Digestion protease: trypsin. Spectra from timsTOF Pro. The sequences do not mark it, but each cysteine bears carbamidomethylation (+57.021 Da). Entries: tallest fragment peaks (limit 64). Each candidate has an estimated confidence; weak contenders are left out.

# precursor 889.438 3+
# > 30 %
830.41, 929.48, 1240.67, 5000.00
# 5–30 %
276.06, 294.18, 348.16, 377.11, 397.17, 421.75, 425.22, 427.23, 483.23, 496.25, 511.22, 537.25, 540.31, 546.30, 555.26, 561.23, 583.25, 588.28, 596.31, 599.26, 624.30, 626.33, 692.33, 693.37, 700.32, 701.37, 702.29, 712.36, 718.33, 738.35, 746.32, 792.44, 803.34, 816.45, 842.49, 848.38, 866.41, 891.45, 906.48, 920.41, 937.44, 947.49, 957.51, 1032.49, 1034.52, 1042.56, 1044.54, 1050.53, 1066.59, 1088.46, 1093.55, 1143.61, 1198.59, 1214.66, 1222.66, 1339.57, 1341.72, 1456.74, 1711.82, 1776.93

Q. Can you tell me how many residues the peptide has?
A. Peptide length = 22 residues.

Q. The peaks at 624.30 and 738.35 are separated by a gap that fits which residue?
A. A gap of 114.05 fits asparagine (N), residue mass 114.04.

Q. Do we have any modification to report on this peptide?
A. No, nothing to report.

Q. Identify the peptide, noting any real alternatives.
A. AFEYINQAICDTPTLVELYMFK
How sure: almost certain
Other contenders: nothing close

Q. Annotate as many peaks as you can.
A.
294.18 → y2 +FK
425.22 → y3 +M
588.28 → y4 +Y
701.37 → y5 +L
830.41 → y6 +E
929.48 → y7 +V
1042.56 → y8 +L
1143.61 → y9 +T
1240.67 → y10 +P
1341.72 → y11 +T
1456.74 → y12 +D
348.16 → b3 +AFE
511.22 → b4 +Y
624.30 → b5 +I
738.35 → b6 +N
866.41 → b7 +Q
937.44 → b8 +A
1050.53 → b9 +I
1222.66 → y10-H2O
920.41 → b8-NH3
483.23 → a4
596.31 → a5
276.06 → int. CD
377.11 → int. CDT
427.23 → int. INQA
540.31 → int. PTLVE